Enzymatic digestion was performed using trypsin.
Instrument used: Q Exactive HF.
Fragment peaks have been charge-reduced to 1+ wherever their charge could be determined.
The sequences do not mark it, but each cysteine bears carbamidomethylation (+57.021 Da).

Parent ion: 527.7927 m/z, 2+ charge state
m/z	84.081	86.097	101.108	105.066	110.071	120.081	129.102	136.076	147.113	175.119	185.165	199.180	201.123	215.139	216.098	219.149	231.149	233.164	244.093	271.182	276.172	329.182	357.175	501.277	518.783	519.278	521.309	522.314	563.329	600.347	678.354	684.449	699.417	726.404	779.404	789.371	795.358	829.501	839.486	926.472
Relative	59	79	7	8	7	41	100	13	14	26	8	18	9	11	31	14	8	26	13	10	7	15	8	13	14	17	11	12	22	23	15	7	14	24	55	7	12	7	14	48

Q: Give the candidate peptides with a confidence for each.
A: {"KFTDFAAVR": "probable"}

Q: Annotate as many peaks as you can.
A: {"imm K-NH3": 84.081, "a1": 101.108, "imm F": 120.081, "y1": 175.119, "b2": 276.172, "parent-H2O²⁺": 518.783, "parent-NH3²⁺": 519.278, "y5": 563.329, "y6": 678.354, "y7": 779.404, "y8": 926.472}
Further peaks fit a co-eluting peptide: SQIGFPIHR, 2+, precursor 527.79. Ions: b2 216.098, b3 329.182, y4 522.314, y6 726.404, y7 839.486